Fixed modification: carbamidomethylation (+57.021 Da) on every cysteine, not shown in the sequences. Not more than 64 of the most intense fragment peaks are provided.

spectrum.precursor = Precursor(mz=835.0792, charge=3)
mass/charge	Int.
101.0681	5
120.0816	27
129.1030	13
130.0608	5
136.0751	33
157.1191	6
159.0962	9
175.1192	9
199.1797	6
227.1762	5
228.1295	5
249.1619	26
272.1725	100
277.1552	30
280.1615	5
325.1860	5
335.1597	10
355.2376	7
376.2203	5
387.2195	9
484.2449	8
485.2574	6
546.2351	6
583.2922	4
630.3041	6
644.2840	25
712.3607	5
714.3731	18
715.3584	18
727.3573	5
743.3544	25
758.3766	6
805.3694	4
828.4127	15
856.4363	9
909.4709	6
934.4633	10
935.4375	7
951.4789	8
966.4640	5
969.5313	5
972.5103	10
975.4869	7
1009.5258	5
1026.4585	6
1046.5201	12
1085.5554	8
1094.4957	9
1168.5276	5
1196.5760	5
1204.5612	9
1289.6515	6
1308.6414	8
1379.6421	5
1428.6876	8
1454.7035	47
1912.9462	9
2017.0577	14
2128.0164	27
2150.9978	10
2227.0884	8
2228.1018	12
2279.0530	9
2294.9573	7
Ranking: {"YLVSQGCIKPLCDLLVCPDPR": "highly likely"}
Molecular formula: C109H179N29O32S3 | Error: -11.0 ppm | Intensity explained: 52% | Protein: Importin subunit alpha (E5676_scaffold46G00150, A0A5D3BV13) | Protein positions: 407-427 | Protein's organism: Cucumis melo | Residues the ladder does not order: Y1-L2, S4-Q5, G6-K9, P10-D13, P18-D19
Peak labels: 272.1725 y2, 1454.7035 y12, 136.0751 imm(Y), 277.1552 b2, 2128.0164 y18, 249.1619 a2, 743.3544 y6, 644.2840 y5, 2228.1018 y19 M+1, 1912.9462 y16, 856.4363 y7, 175.1192 y1, 484.2449 y4, 2227.0884 y19, 199.1797 internal LL-CO, 485.2574 y8 2+, 376.2203 b3, 969.5313 y8, 227.1762 internal LL

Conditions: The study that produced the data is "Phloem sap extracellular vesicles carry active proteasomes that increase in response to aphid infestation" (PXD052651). The biological source of the sample is Cucumis melo var. momordica. Phloem sap EVs purified, processed by automated SP3 on carboxylate magnetic beads, trypsin digested; nanoLC C18 60 min gradient on TripleTOF 6600plus, data-dependent acquisition. Recorded for this sample: material: phloem sap extracellular vesicles. The protein sample was treated with trypsin for digestion. Measurements were performed with TripleTOF 5600 as the instrument.